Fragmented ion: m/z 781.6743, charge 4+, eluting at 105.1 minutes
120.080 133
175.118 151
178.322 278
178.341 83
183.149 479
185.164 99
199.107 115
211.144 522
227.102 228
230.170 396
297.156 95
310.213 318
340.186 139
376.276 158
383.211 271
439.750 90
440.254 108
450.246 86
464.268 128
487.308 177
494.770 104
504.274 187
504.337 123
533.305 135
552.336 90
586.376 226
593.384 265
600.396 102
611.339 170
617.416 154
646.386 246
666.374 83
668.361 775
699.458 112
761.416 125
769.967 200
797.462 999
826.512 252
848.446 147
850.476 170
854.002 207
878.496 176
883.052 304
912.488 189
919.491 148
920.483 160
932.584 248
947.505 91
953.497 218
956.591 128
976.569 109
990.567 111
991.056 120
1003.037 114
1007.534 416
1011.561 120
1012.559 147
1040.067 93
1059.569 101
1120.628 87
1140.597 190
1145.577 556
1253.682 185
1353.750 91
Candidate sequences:
* [+229.1629]-SFFGPLELVEK[+229.1629]LC[+57.0215]PEASDIATSVR	0.99
Monoisotopic mass: 3122.6728 Da | Mass error: -1.5 ppm | Matched intensity: 33% | Bond coverage: 13 of 23 | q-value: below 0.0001 | Taxon: Homo sapiens | Measured neutral mass: 3122.668 Da | Residues the ladder does not order: S1-F2, P5-L6, V9-C13, P14-E15, A20-V23
Fragment annotation:
ion	m/z
b4	668.361
y11	1145.577
b7	1007.534
intact tag	230.170
y6	646.386
int(VEK[+229.1629])	586.376
b6	878.496
b3	611.339
y1	175.118
y9	919.491
y8	848.446
int(PLE)	340.186
y5	533.305
Imm-F	120.080
b2	464.268
y7	761.416
int(LVEK[+229.1629])	699.458
int(PLELV)	552.336
b8	1120.628

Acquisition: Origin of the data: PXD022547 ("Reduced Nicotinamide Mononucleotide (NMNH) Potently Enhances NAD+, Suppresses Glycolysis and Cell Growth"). Source species: Homo sapiens. Protein cleavage by trypsin. For these measurements the instrument was Orbitrap Fusion Lumos and fragmentation was done by HCD.